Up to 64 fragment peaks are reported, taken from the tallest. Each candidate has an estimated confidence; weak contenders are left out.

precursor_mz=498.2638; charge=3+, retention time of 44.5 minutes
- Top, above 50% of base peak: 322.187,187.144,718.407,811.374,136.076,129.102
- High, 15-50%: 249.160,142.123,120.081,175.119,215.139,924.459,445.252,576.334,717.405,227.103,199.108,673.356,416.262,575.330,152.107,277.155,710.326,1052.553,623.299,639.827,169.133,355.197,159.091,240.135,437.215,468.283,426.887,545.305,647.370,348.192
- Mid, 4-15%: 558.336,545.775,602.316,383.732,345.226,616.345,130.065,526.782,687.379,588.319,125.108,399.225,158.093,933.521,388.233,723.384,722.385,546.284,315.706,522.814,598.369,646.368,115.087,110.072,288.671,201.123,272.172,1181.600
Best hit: LTPEKITSWDFR (prob. 99%)
Modifications: none
Precursor mass error: -1.7 ppm
Matched intensity: 40%
Cleavages seen: 10 of 11
Source protein: Pyridoxamine 5'-phosphate oxidase N-terminal domain-containing protein (FRAAL2441, Q0RN06)
Observed mass: 1491.770 Da
Order not fixed by the main ion series: L1-T2
What each peak is:
175.119: y1
322.187: y2
437.215: y3
623.299: y4
710.326: y5
811.374: y6
924.459: y7
1052.553: y8
526.782: y8++
1181.600: y9
639.827: y10++
426.887: y10+++
215.139: b2
158.093: y1-NH3
187.144: a2
355.197: int. PEK
468.283: int. PEKI
120.081: immonium F
159.091: immonium W

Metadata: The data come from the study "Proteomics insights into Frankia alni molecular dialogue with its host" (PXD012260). The sample analysed here came from Frankia alni ACN14a. Recorded for this sample: strain: ACN14a. The peptides result from digestion with trypsin. Recorded on Q Exactive.